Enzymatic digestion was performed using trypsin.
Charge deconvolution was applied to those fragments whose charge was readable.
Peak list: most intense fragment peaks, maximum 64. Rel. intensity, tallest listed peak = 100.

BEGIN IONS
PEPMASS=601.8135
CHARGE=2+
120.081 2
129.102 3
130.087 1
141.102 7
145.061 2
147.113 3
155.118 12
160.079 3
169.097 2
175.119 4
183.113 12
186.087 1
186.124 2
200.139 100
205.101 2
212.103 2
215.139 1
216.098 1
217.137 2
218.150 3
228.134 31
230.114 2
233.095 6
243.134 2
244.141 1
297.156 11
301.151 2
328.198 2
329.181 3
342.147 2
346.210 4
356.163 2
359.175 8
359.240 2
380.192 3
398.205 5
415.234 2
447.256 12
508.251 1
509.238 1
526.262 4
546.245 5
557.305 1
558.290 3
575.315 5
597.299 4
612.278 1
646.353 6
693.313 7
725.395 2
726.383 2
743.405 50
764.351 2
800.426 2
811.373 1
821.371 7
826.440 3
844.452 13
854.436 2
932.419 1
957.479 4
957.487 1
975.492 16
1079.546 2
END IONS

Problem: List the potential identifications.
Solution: NIMTPAQTQAK (high, 99%)

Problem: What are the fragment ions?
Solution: 129.102 (y1-H2O); 130.087 (y1-NH3); 141.102 (PA-CO internal); 147.113 (y1); 169.097 (PA internal); 200.139 (a2); 205.101 (MT-CO internal); 212.103 (QT-H2O internal); 218.150 (y2); 228.134 (b2); 230.114 (QT internal); 233.095 (MT internal); 297.156 (PAQ internal); 301.151 (AQT internal); 328.198 (y3-H2O); 329.181 (y3-NH3); 342.147 (b3-NH3); 346.210 (y3); 359.175 (b3); 398.205 (TPAQ internal); 447.256 (y4); 526.262 (PAQTQ internal); 557.305 (y5-H2O); 558.290 (y5-NH3); 575.315 (y5); 597.299 (PAQTQA internal); 646.353 (y6); 725.395 (y7-H2O); 726.383 (y7-NH3); 743.405 (y7); 826.440 (y8-H2O); 844.452 (y8); 957.479 (y9-H2O); 975.492 (y9)

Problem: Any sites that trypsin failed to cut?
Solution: None.